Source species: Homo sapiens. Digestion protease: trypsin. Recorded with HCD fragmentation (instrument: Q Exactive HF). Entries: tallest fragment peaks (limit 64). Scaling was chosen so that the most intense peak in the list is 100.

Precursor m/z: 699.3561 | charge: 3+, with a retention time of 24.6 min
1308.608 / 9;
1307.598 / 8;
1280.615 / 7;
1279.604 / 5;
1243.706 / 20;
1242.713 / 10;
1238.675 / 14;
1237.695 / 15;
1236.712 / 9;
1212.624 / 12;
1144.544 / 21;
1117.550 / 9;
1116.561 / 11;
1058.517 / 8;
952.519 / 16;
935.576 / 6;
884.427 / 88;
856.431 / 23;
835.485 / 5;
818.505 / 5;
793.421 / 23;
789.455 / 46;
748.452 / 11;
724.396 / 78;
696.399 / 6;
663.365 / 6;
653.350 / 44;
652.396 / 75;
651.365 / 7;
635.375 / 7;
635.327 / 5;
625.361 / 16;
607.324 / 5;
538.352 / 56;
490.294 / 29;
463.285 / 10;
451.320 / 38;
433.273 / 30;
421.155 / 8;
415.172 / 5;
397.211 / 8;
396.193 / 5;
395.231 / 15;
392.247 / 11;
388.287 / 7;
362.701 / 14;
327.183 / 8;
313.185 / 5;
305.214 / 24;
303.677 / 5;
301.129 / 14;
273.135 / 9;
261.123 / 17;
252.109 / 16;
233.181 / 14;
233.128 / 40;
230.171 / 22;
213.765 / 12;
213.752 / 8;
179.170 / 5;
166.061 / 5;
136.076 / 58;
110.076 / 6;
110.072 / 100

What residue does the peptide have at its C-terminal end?
Lysine, K.

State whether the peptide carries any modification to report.
Yes, list a TMTpro tag on the N-terminus, carbamidomethylation on C5 and a TMTpro tag on K12.

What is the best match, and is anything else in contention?
1. (+304.21)-QGYAC(+57.02)PYYHNSK(+304.21) 0.99

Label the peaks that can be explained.
110.072 Imm-H; 136.076 Imm-Y; 233.128 internal-PY-CO; 252.109 internal-HN; 261.123 internal-PY; 273.135 internal-YH-CO; 301.129 internal-YH; 305.214 whole tag; 395.231 y4++; 415.172 internal-YHN; 421.155 internal-C(+57.02)PY; 433.273 b1; 451.320 y1; 490.294 b2; 538.352 y2; 625.361 a3; 652.396 y3; 696.399 a4; 724.396 b4; 789.455 y4; 856.431 a5; 884.427 b5; 952.519 y5; 1144.544 b7; 1212.624 y7; 1279.604 a8; 1280.615 a8 iso1; 1307.598 b8; 1308.608 b8 iso1